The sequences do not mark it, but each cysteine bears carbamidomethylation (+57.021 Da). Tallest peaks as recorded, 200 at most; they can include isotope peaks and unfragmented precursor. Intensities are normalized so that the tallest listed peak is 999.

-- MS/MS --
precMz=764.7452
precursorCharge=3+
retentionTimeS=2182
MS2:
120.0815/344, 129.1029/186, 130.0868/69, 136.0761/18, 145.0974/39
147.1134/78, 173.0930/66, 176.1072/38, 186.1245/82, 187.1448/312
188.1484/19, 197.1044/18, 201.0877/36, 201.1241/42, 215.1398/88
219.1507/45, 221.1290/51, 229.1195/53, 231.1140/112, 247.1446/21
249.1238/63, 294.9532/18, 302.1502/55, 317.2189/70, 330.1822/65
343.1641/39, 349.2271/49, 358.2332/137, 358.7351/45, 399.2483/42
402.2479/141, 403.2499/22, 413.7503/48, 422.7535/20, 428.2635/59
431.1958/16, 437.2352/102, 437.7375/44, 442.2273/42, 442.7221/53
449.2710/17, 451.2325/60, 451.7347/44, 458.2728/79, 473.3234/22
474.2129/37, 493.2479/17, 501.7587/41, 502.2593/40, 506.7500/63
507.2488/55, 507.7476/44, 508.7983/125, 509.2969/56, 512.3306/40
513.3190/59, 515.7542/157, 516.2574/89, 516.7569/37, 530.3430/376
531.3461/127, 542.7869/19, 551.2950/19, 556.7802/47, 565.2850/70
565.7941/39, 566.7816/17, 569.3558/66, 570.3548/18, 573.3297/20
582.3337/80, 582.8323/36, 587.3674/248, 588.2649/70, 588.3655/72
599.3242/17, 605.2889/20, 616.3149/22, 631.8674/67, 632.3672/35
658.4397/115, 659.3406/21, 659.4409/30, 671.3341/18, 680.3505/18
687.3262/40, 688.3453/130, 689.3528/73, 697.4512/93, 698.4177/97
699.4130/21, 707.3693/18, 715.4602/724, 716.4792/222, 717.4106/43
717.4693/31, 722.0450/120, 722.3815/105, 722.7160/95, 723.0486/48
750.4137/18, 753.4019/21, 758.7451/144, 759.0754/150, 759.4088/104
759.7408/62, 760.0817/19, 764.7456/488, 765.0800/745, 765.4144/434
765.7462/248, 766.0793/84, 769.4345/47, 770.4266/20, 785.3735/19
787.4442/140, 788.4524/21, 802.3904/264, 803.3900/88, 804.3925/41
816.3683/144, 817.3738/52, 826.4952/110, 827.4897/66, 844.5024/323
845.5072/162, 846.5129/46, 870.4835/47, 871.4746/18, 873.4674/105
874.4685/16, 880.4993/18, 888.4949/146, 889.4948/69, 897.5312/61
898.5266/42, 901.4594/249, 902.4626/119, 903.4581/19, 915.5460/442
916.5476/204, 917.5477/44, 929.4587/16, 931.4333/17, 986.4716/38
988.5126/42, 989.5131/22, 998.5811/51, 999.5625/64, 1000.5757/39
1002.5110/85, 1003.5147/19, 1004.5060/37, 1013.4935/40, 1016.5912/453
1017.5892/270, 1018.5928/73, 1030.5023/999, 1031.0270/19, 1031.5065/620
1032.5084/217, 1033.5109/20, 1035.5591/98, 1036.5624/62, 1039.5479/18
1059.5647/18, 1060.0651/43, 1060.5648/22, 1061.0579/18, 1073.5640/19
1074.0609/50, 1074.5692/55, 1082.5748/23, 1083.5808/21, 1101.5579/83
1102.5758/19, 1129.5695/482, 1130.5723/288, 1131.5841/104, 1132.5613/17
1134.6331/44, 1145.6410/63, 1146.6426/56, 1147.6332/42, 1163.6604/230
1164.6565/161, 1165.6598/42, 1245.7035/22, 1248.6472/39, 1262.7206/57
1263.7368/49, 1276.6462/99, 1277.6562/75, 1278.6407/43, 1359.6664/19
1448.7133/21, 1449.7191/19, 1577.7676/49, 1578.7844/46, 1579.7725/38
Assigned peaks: 120.0815 imm(F), 129.1029 y1-18, 130.0868 y1-17, 145.0974 int. TA-28, 147.1134 y1, 173.0930 int. TA, 186.1245 int. GK, 187.1448 a2, 188.1484 a2 isotope, 201.0877 int. AE, 201.1241 int. VE-28, 215.1398 b2, 219.1507 int. VF-28, 221.1290 int. FT-28, 229.1195 int. VE, 231.1140 int. FT-18, 247.1446 int. VF, 249.1238 int. FT, 317.2189 y3, 343.1641 int. ENV, 358.2332 y7(2+), 358.7351 y7(2+) isotope, 399.2483 int. GKGR, 413.7503 y8-18(2+), 422.7535 y8(2+), 428.2635 b4, 442.2273 b8-18(2+), 442.7221 b8-17(2+), 449.2710 y9-18(2+), 451.2325 b8(2+), 451.7347 b8(2+) isotope, 458.2728 y9(2+), 473.3234 y4, 474.2129 int. GRME, 506.7500 b9-18(2+), 507.2488 b9-18(2+) isotope, 507.7476 b9-18(2+) 2nd isotope, 508.7983 y10(2+), 509.2969 y10(2+) isotope, 513.3190 y5-17, 515.7542 b9(2+), 516.2574 b9(2+) isotope, 516.7569 b9(2+) 2nd isotope, 530.3430 y5, 531.3461 y5 isotope, 556.7802 b10-17(2+), 565.2850 b10(2+), 573.3297 y11-18(2+), 582.3337 y11(2+), 582.8323 y11(2+) isotope, 631.8674 y12(2+), 632.3672 y12(2+) isotope, 658.4397 y6, 659.4409 y6 isotope, 688.3453 b6, 689.3528 b6 isotope, 715.4602 y7, 758.7451 precursor-18(3+), 759.0754 precursor-18(3+) isotope, 759.4088 precursor-18(3+) 2nd isotope, 759.7408 precursor-18(3+) 3rd isotope, 764.7456 precursor(3+), 765.0800 precursor(3+) isotope, 765.4144 precursor(3+) 2nd isotope, 765.7462 precursor(3+) 3rd isotope, 802.3904 b7, 803.3900 b7 isotope, 804.3925 b7 2nd isotope, 826.4952 y8-18, 844.5024 y8, 845.5072 y8 isotope, 846.5129 y8 2nd isotope, 873.4674 a8, 874.4685 a8 isotope, 897.5312 y9-18, 898.5266 y9-18 isotope, 901.4594 b8, 902.4626 b8 isotope, 903.4581 b8 2nd isotope, 915.5460 y9, 916.5476 y9 isotope, 917.5477 y9 2nd isotope, 988.5126 b18(2+), 998.5811 y10-18, 999.5625 y10-17, 1002.5110 a9, 1003.5147 a9 isotope, 1016.5912 y10, 1017.5892 y10 isotope, 1018.5928 y10 2nd isotope, 1030.5023 b9, 1031.0270 y19-17(2+), 1031.5065 b9 isotope, 1032.5084 b9 2nd isotope, 1033.5109 b9 3rd isotope, 1039.5479 y19(2+), 1073.5640 b20(2+), 1129.5695 b10, 1130.5723 b10 isotope, 1131.5841 b10 2nd isotope, 1145.6410 y11-18, 1146.6426 y11-18 isotope, 1163.6604 y11, 1164.6565 y11 isotope, 1165.6598 y11 2nd isotope, 1245.7035 y12-17, 1248.6472 a11, 1262.7206 y12, 1276.6462 b11, 1277.6562 b11 isotope, 1359.6664 b12-18, 1448.7133 b13, 1449.7191 b13 isotope, 1577.7676 b14, 1578.7844 b14 isotope
Leading candidate: TIGRMENVEVFTAEGKGRGLK
Posterior probability: 99%
Mods: none | Mass error: +3.6 ppm | Intensity explained: 78% | Protein match: Histone-lysine N-methyltransferase SMYD1 (SMYD1, Q8NB12) | Taxon: Homo sapiens

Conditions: The sample was sourced from Homo sapiens. Proteins were cut into peptides with trypsin. Fragmentation was carried out by HCD.